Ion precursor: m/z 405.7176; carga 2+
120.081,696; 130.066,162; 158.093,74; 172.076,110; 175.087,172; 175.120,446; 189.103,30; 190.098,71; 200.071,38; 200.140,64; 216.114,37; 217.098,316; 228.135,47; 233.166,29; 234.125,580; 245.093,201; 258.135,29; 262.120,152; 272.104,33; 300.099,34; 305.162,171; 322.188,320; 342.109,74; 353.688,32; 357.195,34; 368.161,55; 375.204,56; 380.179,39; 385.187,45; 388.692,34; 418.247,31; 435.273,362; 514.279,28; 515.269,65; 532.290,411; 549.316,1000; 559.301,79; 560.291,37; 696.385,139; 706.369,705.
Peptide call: NFNLFR
P(correct): 0.99
Alternatives: nothing close
Modified residues: none | Calculated mass: 809.4184 Da | Error: +2.7 ppm | Share of listed intensity explained: 67% | Cleavages seen: 5 of 5 | Protein: RNA helicase aquarius (AQR, O60306) | Position in protein: 469-474 | Neutral mass: 809.421 Da | Order not shown by the fragments: none
Ions assigned: 175.12 = y1, 322.19 = y2, 435.27 = y3, 549.32 = y4, 696.39 = y5, 262.12 = b2, 158.09 = y1-NH3, 305.16 = y2-NH3, 418.25 = y3-NH3, 532.29 = y4-NH3, 245.09 = b2-NH3, 234.13 = a2, 200.14 = int(NL-CO), 228.14 = int(NL), 375.20 = int(FNL), 120.08 = imm(F)

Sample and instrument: The sample derives from Homo sapiens. Proteins were cut into peptides with trypsin. Fragmentation mode: HCD.